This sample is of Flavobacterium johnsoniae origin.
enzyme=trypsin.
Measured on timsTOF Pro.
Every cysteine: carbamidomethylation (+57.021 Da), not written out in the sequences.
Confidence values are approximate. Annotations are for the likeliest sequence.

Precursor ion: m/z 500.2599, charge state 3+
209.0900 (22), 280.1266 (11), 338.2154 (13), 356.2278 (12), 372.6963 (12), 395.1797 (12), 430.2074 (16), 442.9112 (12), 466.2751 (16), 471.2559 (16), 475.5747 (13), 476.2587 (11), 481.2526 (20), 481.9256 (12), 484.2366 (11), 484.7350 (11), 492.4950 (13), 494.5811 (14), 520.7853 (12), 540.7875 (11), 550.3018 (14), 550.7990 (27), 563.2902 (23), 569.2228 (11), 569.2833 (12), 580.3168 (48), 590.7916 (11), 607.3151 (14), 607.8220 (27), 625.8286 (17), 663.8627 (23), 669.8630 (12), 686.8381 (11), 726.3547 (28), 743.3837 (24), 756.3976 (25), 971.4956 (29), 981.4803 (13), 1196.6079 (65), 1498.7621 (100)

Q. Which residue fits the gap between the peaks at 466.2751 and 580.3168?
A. For a gap of 114.0417, the match is asparagine (N), with residue mass 114.0429.

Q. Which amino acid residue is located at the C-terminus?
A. Arginine (R).

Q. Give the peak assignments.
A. 466.28 y3 +KYR; 580.32 y4 +N; 743.38 y5 +Y; 971.50 y7 +LD; 550.30 y8++ +K; 607.32 y9++ +N; 663.86 y10++ +I; 442.91 y10+++; 481.25 y11+++ +D; 756.40 b7; 563.29 y4-NH3; 726.35 y5-NH3; 1196.61 y9-NH3; 494.58 precursor-NH3+++; 1498.76 precursor; 356.23 INK internal; 471.26 DINK internal

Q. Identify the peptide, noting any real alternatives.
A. GDINKLDYNKYR 0.99